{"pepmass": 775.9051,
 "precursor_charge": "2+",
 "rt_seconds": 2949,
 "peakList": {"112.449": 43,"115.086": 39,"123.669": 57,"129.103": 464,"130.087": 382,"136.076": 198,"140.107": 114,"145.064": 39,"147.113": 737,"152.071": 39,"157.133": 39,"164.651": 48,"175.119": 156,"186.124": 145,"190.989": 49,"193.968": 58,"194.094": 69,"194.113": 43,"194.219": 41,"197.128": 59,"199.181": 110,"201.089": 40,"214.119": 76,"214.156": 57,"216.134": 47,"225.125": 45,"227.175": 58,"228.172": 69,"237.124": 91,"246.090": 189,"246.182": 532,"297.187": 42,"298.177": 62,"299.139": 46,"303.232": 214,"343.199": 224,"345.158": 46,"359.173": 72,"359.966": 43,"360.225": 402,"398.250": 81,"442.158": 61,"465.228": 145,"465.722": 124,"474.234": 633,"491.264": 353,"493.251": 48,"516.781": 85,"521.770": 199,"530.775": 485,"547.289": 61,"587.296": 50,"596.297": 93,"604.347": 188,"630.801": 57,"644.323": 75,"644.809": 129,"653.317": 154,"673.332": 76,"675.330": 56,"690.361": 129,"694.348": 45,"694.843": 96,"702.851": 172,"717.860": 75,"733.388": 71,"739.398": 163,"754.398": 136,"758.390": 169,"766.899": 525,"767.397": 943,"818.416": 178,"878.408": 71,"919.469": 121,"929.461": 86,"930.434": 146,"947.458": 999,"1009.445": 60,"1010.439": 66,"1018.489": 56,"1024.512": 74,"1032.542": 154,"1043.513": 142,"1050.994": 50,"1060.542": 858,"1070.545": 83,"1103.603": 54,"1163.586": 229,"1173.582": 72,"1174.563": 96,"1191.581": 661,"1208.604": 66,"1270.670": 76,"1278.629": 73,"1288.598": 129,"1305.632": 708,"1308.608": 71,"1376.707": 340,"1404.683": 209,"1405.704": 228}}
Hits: {"QLREYQELMNVK": "99%"}
Molecular formula: C67H111N19O21S; Calculated mass: 1549.7923 Da; Error: +2.2 ppm; Bond coverage: 9 of 11; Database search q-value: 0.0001; Protein's organism: Homo sapiens; Neutral mass: 1549.796 Da; Stretches of unproven order: Q1-R3
Identified fragments:
- y1-H2O, 129.103
- y1-NH3, 130.087
- imm. Y, 136.076
- y1, 147.113
- internal NV-CO, 186.124
- internal NV, 214.119
- a2, 214.156
- b2-NH3, 225.125
- y2-H2O, 228.172
- internal MN, 246.090
- y2, 246.182
- y3-NH3, 343.199
- internal MNV, 345.158
- internal LMN, 359.173
- y3, 360.225
- b3, 398.250
- b7-H2O++, 465.228
- b7-NH3++, 465.722
- b7++, 474.234
- y4, 491.264
- b8-H2O++, 521.770
- b8++, 530.775
- b9-H2O++, 587.296
- b9++, 596.297
- y5, 604.347
- b10-NH3++, 644.809
- b10++, 653.317
- b5-NH3, 673.332
- b5, 690.361
- b11++, 702.851
- y6, 733.388
- precursor-H2O++, 766.899
- precursor-NH3++, 767.397
- b6, 818.416
- a7, 919.469
- b7-NH3, 930.434
- b7, 947.458
- y8, 1024.512
- a8, 1032.542
- b8-NH3, 1043.513
- b8, 1060.542
- a9, 1163.586
- b9-H2O, 1173.582
- b9-NH3, 1174.563
- b9, 1191.581
- b10-NH3, 1288.598
- b10, 1305.632
- a11, 1376.707
- b11, 1404.683
- y11-NH3, 1405.704

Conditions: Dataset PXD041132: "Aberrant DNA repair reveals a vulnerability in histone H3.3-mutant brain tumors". The sample was obtained from Homo sapiens. Sample conditions: strain: U2OS; material: cells (histone gel bands from total extract). Proteins were digested with trypsin. Instrument and fragmentation method: Q Exactive HF, HCD.